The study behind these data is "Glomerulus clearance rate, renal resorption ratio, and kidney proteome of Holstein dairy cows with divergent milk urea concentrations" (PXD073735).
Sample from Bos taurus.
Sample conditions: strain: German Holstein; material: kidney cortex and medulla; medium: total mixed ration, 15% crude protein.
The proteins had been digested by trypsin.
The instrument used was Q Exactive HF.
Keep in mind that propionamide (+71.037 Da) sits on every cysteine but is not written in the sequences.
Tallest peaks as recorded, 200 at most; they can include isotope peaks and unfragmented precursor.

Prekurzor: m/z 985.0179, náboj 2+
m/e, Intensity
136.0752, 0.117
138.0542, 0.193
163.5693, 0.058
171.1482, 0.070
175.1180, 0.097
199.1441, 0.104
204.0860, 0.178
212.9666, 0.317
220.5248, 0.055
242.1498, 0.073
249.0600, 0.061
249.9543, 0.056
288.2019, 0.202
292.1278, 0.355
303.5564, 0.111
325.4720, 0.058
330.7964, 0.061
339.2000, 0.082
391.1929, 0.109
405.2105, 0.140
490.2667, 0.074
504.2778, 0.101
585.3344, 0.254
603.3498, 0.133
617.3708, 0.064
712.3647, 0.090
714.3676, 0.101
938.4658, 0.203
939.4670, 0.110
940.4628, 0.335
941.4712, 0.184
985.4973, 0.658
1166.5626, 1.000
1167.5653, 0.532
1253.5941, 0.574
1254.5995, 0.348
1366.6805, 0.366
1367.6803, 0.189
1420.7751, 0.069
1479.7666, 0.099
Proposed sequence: VVYQLLSPEPEEPAELR
Confidence: high, 99%
Could also be: none close
Error: +0.4 ppm
Share of listed intensity explained: 70%
Bonds covered: 10 of 16
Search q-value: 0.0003
Protein's organism: Bos taurus
Specificity: one end was not made by the enzyme
Fragment ions: 136.0752: Imm-Y | 171.1482: a2 | 175.1180: y1 | 199.1441: b2 | 242.1498: internal QL | 288.2019: y2 | 292.1278: internal YQ | 391.1929: internal VYQ | 405.2105: internal YQL | 490.2667: b4 | 504.2778: internal VYQL | 585.3344: y5 | 603.3498: b5 | 714.3676: y6 | 940.4628: y8 | 941.4712: y8 M+1 | 1166.5626: y10 | 1167.5653: y10 M+1 | 1253.5941: y11 | 1254.5995: y11 M+1 | 1366.6805: y12 | 1367.6803: y12 M+1 | 1479.7666: y13